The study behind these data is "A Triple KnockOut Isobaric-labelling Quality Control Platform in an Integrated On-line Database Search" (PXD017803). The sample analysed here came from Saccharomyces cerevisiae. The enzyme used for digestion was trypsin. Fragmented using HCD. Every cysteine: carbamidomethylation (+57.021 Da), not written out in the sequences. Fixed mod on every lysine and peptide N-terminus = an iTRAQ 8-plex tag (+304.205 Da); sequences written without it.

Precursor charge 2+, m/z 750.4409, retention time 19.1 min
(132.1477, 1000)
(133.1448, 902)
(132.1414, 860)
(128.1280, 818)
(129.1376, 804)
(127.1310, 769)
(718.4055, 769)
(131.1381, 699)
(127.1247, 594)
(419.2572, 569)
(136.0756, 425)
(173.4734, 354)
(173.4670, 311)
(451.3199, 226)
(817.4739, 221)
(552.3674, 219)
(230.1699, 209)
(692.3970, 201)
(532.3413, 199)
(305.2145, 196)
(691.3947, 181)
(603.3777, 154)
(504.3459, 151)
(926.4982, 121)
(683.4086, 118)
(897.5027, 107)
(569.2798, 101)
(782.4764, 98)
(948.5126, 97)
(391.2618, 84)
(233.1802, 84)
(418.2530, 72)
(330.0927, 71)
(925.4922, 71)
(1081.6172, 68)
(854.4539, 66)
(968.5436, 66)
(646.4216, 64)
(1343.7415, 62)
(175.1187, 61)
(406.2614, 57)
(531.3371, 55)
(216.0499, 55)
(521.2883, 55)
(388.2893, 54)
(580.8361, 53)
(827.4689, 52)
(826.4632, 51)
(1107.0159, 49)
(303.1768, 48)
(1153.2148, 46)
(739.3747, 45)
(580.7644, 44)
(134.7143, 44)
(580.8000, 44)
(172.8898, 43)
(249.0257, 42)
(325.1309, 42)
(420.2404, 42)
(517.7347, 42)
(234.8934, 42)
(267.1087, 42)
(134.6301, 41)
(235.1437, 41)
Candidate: NIADVMTK
Confidence in the match: 99%
Monoisotopic mass: 1498.8639 Da
Precursor error: +2.2 ppm
Matched intensity: 25%
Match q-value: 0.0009
Precursor neutral mass: 1498.867 Da
Stretches of unproven order: none
Matched peaks:
| m/z | ion |
|---|---|
| 305.2145 | tag ion |
| 391.2618 | a1 |
| 419.2572 | b1 |
| 451.3199 | y1 |
| 504.3459 | a2 |
| 532.3413 | b2 |
| 552.3674 | y2 |
| 603.3777 | b3 |
| 683.4086 | y3 |
| 718.4055 | b4 |
| 782.4764 | y4 |
| 817.4739 | b5 |
| 897.5027 | y5 |
| 948.5126 | b6 |
| 968.5436 | y6 |
| 1081.6172 | y7 |